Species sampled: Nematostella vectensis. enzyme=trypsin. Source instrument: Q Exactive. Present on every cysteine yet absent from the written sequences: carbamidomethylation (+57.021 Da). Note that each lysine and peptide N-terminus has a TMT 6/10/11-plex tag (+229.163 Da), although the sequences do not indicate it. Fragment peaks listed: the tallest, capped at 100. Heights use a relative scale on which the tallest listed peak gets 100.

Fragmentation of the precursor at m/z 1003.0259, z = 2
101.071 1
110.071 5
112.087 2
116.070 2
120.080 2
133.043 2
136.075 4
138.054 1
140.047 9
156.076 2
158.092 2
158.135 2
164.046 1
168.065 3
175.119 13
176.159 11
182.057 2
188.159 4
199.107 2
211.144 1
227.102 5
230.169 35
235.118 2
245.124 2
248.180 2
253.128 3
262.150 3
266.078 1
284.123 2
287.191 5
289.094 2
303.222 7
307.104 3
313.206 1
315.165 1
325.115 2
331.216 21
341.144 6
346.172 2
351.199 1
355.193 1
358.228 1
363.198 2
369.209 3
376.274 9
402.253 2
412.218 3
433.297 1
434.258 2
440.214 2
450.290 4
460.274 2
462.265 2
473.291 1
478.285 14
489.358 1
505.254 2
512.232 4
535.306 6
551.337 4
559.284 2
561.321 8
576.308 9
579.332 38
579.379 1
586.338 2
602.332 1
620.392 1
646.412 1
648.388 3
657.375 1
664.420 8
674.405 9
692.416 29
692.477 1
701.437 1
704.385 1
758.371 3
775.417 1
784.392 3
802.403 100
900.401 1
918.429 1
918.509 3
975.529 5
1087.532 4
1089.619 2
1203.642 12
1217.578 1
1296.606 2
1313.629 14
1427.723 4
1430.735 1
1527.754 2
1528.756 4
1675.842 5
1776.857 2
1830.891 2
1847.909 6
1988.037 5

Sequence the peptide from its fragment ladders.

For the precursor at m/z 1003.0259 in charge state 2+, the neutral mass is 2004.037 Da.

y-ion ladder, read starting at the C-terminus, from H2O plus a proton (19.018):
y1 175.119: +156.101 = R
y2 262.150: +87.031 = S
y3 363.198: +101.048 = T
y4 462.265: +99.067 = V
y5 576.308: +114.043 = N
y7 802.403: +226.095 = perhaps E + P (order unknown)
y ion 1087.532: +285.129 = perhaps E + R, or V + W (order unknown)
y ion 1313.629: +226.097 = perhaps E + P (order unknown)
y ion 1527.754: +214.125 = perhaps L/I + T (order unknown)
MH+ - last y ion: 477.29 = perhaps F + T, after taking off the terminal +229.16 (order unknown)

b series (read from the N-terminus; start 1.007, a proton):
b1 331.216: +330.209 = T with the terminal +229.16
b2 478.285: +147.069 = F
b3 579.332: +101.047 = T
b4 692.416: +113.084 = L/I
b6 918.509: +226.093 = perhaps E + P (order unknown)
b7 975.529: +57.020 = G
b9 1203.642: +228.113 = perhaps D + L/I, or E + V, or M + P (order unknown)

So far the sequence reads TFTL[226.093 Da]G[228.113 Da][226.095 Da]NVTSR, with masses in place of the unread parts. Mass does not tell L from I, so L stands for either.

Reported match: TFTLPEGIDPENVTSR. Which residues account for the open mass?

226.093 = PE (calculated 226.095)
228.113 = ID (calculated 228.111)
226.095 = PE (calculated 226.095)
Its calculated mass is 2004.037 Da, and the precursor gives 2004.037.

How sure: high
What each peak is:
112.087 → immonium R-NH3
120.080 → immonium F
158.092 → y1-NH3
175.119 → y1
199.107 → internal PE-CO
211.144 → internal LP
227.102 → internal PE
230.169 → tag ion
245.124 → y2-NH3
262.150 → y2
284.123 → internal PEG
303.222 → a1
315.165 → internal NVT
331.216 → b1
341.144 → internal PEN
346.172 → y3-NH3
363.198 → y3
440.214 → internal PENV
450.290 → a2
460.274 → b2-H2O
462.265 → y4
478.285 → b2
512.232 → internal PEGID
551.337 → a3
559.284 → y5-NH3
561.321 → b3-H2O
576.308 → y5
579.332 → b3
664.420 → a4
674.405 → b4-H2O
692.416 → b4
784.392 → y7-H2O
802.403 → y7
900.401 → y8-NH3
918.509 → b6
975.529 → b7
1087.532 → y10
1203.642 → b9
1296.606 → y12-NH3
1313.629 → y12
1527.754 → y14